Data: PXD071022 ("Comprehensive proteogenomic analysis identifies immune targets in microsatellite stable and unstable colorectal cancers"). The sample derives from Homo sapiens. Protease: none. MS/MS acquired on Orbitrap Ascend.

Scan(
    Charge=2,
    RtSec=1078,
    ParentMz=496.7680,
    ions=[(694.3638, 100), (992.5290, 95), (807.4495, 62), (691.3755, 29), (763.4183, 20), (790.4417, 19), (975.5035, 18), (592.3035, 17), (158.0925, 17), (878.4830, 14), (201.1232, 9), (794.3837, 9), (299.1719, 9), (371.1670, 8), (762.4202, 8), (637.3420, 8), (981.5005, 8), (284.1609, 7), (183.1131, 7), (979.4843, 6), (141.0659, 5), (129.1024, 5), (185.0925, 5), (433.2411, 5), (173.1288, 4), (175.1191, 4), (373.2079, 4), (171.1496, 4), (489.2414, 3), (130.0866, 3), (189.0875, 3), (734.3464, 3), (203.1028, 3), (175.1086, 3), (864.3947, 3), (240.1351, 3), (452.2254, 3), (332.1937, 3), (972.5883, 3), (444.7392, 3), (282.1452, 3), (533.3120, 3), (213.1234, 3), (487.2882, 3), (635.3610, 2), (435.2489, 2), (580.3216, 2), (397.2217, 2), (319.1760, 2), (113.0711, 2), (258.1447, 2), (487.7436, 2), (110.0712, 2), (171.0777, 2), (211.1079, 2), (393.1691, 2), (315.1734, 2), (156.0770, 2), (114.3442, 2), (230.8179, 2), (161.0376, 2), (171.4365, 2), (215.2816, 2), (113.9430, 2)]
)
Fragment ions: 175.1191: y1 +R; 452.2254: y3 +YN; 580.3216: y4 +K; 637.3420: y5 +G; 319.1760: y5++; 694.3638: y6 +G; 807.4495: y7 +I; 878.4830: y8 +A; 299.1719: b3 +NAI; 282.1452: b3-NH3; 158.0925: a2; 992.5290: precursor
Possible peptides:
1) NAIGGKYNR, 0.99
Mods: none
Formula: C42H69N15O13
Precursor mass error: +1.5 ppm
Intensity explained: 54%
Bond coverage: 7 of 8
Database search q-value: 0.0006
Protein match: Farnesyl pyrophosphate synthase (FDPS, P14324)
Residues: 118-126
Measured neutral mass: 991.521 Da
Order taken from the database: Y7-N8